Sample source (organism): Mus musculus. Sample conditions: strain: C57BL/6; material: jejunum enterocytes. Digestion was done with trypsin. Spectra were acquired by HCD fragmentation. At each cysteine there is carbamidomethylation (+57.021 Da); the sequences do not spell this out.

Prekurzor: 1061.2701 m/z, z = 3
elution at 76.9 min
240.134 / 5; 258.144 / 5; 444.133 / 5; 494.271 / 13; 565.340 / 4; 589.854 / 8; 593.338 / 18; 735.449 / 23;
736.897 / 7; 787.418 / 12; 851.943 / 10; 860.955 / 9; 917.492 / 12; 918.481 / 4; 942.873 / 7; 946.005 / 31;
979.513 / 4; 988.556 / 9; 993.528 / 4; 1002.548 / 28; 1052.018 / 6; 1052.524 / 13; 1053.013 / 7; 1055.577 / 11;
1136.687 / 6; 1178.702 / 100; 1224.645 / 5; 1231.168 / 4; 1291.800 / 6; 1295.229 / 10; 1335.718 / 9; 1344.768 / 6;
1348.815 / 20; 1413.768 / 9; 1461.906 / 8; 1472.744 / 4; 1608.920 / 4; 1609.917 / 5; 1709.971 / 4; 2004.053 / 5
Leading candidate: GSLVHVKDTDIAVHTFLGIPFAKPPVGPLR, 90%
Molecular formula: C149H237N39O38
Theoretical neutral mass: 3180.7812 Da
Precursor error: +2.3 ppm
Intensity explained: 81%
Bond coverage: 13 of 29
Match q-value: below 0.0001
Taxon: Mus musculus
Precursor neutral mass: 3180.788 Da
Order not fixed by the main ion series: G1-L3, V4-H5, D8-D10, I11-V13, P20-K23, P24-R30
Labelled peaks:
240.134 / 5 b3-H2O; 258.144 / 5 b3; 444.133 / 5 unassigned; 494.271 / 13 b5; 565.340 / 4 unassigned; 589.854 / 8 y11^2; 593.338 / 18 b6; 735.449 / 23 y7;
736.897 / 7 b14^2; 787.418 / 12 b15^2; 851.943 / 10 b16-H2O^2; 860.955 / 9 b16^2; 917.492 / 12 b17^2; 918.481 / 4 unassigned; 942.873 / 7 unassigned; 946.005 / 31 b18^2;
979.513 / 4 unassigned; 988.556 / 9 unassigned; 993.528 / 4 b19-H2O^2; 1002.548 / 28 b19^2; 1052.018 / 6 unassigned; 1052.524 / 13 b10; 1053.013 / 7 unassigned; 1055.577 / 11 precursor-NH3^3;
1136.687 / 6 unassigned; 1178.702 / 100 y11; 1224.645 / 5 unassigned; 1231.168 / 4 y23^2; 1291.800 / 6 y12; 1295.229 / 10 y24^2; 1335.718 / 9 b13; 1344.768 / 6 y25^2;
1348.815 / 20 y13; 1413.768 / 9 unassigned; 1461.906 / 8 y14; 1472.744 / 4 unassigned; 1608.920 / 4 unassigned; 1609.917 / 5 unassigned; 1709.971 / 4 unassigned; 2004.053 / 5 unassigned